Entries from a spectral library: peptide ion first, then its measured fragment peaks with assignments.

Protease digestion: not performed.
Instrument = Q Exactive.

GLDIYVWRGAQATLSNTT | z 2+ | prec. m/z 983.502
```
243.134 (100%)
1544.826 (79%) b14
286.140 (79%) b3
1305.662 (64%) y12
201.124 (57%) int LS
1516.826 (57%) a14
1259.654 (50%) b11
1330.690 (50%) b12
242.186 (47%)
1631.858 (46%) b15
1482.757 (44%)
404.178 (41%) y4-H2O
371.229 (41%) a4
1131.600 (39%) b10
1404.734 (39%) y13
215.139 (39%) int TL
1431.742 (38%) b13
159.092 (38%) imm. W
1302.694 (38%) a12
857.508 (35%)
647.377 (34%)
303.130 (22%) int SNT
1319.691 (21%)
173.129 (20%) int LS-CO
216.098 (19%) int NT
1387.717 (19%)
1288.635 (18%) y12-NH3
1567.805 (17%) y14
1022.529 (17%)
562.288 (16%) b5
356.217 (16%)
1103.597 (16%) a10
1205.647 (16%)
1119.574 (16%) y11
681.429 (16%)
226.155 (15%)
380.144 (15%)
1003.532 (15%) b8
399.224 (15%) b4
171.113 (15%) b2
284.140 (15%)
449.205 (15%)
792.477 (14%)
517.262 (14%) y5-H2O
230.114 (13%)
143.118 (13%) a2
744.594 (13%)
861.436 (13%)
279.098 (13%)
387.151 (12%)
412.234 (12%)
270.109 (12%)
317.146 (12%) y3-H2O
534.295 (12%) a5
177.087 (12%)
249.159 (10%)
301.271 (10%)
202.083 (9%) int SN
221.113 (9%) y2
233.385 (9%)
159.077 (8%)
177.873 (8%)
192.332 (8%)
```
Assignment confidence: 99%

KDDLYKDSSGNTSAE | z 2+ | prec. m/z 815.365
```
359.156 (100%) b3
244.129 (97%) b2
219.097 (90%) y2
472.239 (88%) b4
148.060 (86%) y1
635.303 (76%) b5
654.296 (75%) b12-NH3 2+
1158.487 (69%) y11
607.308 (43%) a5
848.371 (41%)
679.796 (40%)
1223.546 (35%) b11
860.412 (34%) b7-H2O
617.294 (33%) b5-H2O
733.327 (33%) b14-NH3 2+
995.420 (32%) y10
742.454 (30%)
806.857 (28%) p-NH3 2+
688.310 (28%)
444.246 (27%) a4
763.403 (26%) b6
465.667 (23%)
306.129 (22%) y3
226.118 (21%) b2-H2O
260.124 (21%) int TSA
323.567 (20%)
204.087 (17%)
159.077 (16%) int SA
189.087 (16%) int TS
158.494 (15%)
```
Assignment confidence: 99%

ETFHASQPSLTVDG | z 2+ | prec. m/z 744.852
```
801.353 (100%) b7
783.342 (75%) b7-H2O
381.213 (50%)
1181.561 (43%) b11-H2O
173.129 (39%) int SL-CO
967.427 (35%) b9-H2O
586.262 (28%) b5
201.124 (24%) int SL
591.284 (21%) b11-H2O 2+
484.218 (19%) b9-H2O 2+
985.437 (19%) b9
655.284 (19%) b6-H2O
515.225 (18%) b4
191.066 (18%) y2
1164.420 (17%)
185.092 (17%) int PS
873.495 (16%)
215.103 (16%) int VD
672.310 (15%)
568.250 (15%) b5-H2O
765.331 (14%)
497.214 (13%) b4-H2O
1080.513 (13%) b10-H2O
690.320 (13%)
167.082 (12%) int PS-H2O
600.289 (12%) b11 2+
316.150 (12%) int TVD
290.135 (11%) y3
493.221 (11%) b9 2+
1098.521 (10%) b10
213.123 (10%)
169.097 (10%)
582.715 (10%)
757.366 (10%)
399.225 (10%) int PSLT
688.352 (9%) y7
470.712 (9%)
1163.548 (9%)
568.717 (9%)
558.268 (9%) a5
773.358 (9%) a7
157.097 (9%) int PS-CO
487.231 (9%) a4
280.166 (9%) int PSL-H2O
1199.573 (9%) b11
613.320 (8%) int PSLTVD
183.150 (8%)
469.220 (8%)
197.129 (8%)
949.417 (7%)
582.278 (7%)
223.108 (7%)
391.202 (7%)
1267.605 (7%)
1070.524 (6%) a10
526.762 (6%)
298.177 (6%) int PSL
480.283 (6%)
424.194 (6%) int HASQ
363.203 (6%)
284.161 (6%)
755.349 (6%)
1136.428 (5%)
187.108 (5%) int VD-CO
```
Assignment confidence: 99%

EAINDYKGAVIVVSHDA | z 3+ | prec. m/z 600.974
```
203.103 (100%)
627.310 (74%) y6
528.242 (73%) y5
429.173 (70%) y4
342.141 (65%) y3
225.098 (39%) int SH
173.092 (37%) a2
525.231 (35%) b5-H2O
740.395 (33%) y7
944.448 (30%) b9-H2O
201.087 (30%) b2
487.730 (28%)
227.103 (28%)
253.093 (26%) int HD
441.751 (23%)
340.125 (23%) int SHD
932.413 (23%)
967.524 (22%) y10
525.268 (22%)
439.195 (21%) int VSHD
183.150 (20%)
495.272 (20%)
1043.517 (19%) b10-H2O
275.171 (19%)
185.165 (18%) int VI-CO
873.417 (18%) b8-H2O
590.286 (18%)
356.230 (17%) int KGAV
292.165 (16%) int YK
183.077 (16%) b2-H2O
538.262 (16%)
169.134 (16%)
155.082 (15%)
324.167 (15%) int VSH
716.782 (15%)
962.460 (15%) b9
688.295 (15%) b6-H2O
199.108 (15%)
766.908 (15%)
646.267 (14%)
1061.528 (14%) b10
1179.560 (14%)
581.279 (13%)
649.294 (13%)
748.364 (13%)
213.160 (13%) int VI
230.077 (12%) int ND
235.108 (12%)
524.736 (11%)
861.450 (11%)
393.141 (11%) int NDY
228.134 (11%) int IN
263.103 (11%)
839.457 (11%) y8
358.197 (10%)
768.475 (10%)
268.166 (10%)
395.240 (10%)
533.743 (10%)
914.400 (10%)
401.693 (10%)
469.314 (10%)
306.156 (10%) int VSH-H2O
1095.612 (10%) y11
```
Assignment confidence: 99%

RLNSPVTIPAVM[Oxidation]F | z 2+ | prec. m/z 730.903
```
853.526 (100%) a8
881.522 (93%) b8
580.281 (49%) y5
313.122 (48%) y2
1120.684 (44%) a11
768.437 (41%) b7
1148.681 (41%) b11
415.201 (36%) int PAVM[Oxidation]
249.124 (33%) y2-CH4SO
1049.612 (32%) b10
268.165 (25%) int PAV
169.097 (20%) int PA
412.190 (15%) y3
166.087 (14%) y1
247.111 (13%) int VM[Oxidation]
837.494 (12%)
516.282 (12%) y5-CH4SO
1021.618 (12%) a10
809.497 (11%)
750.426 (10%) b7-H2O
724.412 (9%)
667.389 (6%) b6
141.102 (5%) int PA-CO
351.203 (5%)
175.087 (5%)
863.512 (4%) b8-H2O
698.903 (4%) p-CH4SO 2+
240.171 (4%)
780.368 (4%)
318.147 (3%) int AVM[Oxidation]
267.117 (3%)
432.259 (3%) b8-H2O 2+
296.096 (3%)
441.268 (3%) b8 2+
475.691 (3%)
221.092 (3%)
231.097 (2%)
203.118 (2%)
203.102 (2%)
```
Assignment confidence: 99%

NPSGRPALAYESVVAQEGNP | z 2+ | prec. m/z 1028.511
```
1441.744 (100%) b14
613.302 (82%) b12-H2O 2+
1512.785 (75%) b15
159.113 (68%)
662.837 (56%) b13-H2O 2+
1413.757 (56%) a14
1342.675 (55%) b13
204.087 (52%)
1156.576 (40%) b11
622.307 (35%) b12 2+
512.258 (33%) b5
1640.842 (31%) b16
1827.911 (31%)
1484.790 (31%) a15
1703.623 (31%)
793.433 (30%) b8
1243.614 (30%) b12
721.374 (28%) b14 2+
756.421 (17%)
329.146 (16%) int AQE
213.087 (15%) y2-NH3
1314.682 (14%) a13
1225.600 (14%) b12-H2O
168.066 (13%)
411.163 (13%)
578.793 (12%) b11 2+
671.843 (12%) b13 2+
186.076 (12%)
299.172 (12%) int VAQ
1018.987 (11%)
604.296 (11%)
200.103 (11%) int AQ
570.277 (11%) b11-NH3 2+
864.468 (11%) b9
241.082 (10%)
885.946 (10%)
714.354 (10%)
386.169 (10%) int AQEG
301.114 (9%) int EGN
254.161 (9%) int RP
283.104 (9%) int EGN-H2O
230.113 (9%) y2
315.130 (8%) int QEG
258.109 (8%) int QE
196.061 (7%)
210.116 (7%)
212.102 (7%) b2
143.118 (6%)
144.066 (6%)
152.113 (6%)
```
Assignment confidence: 99%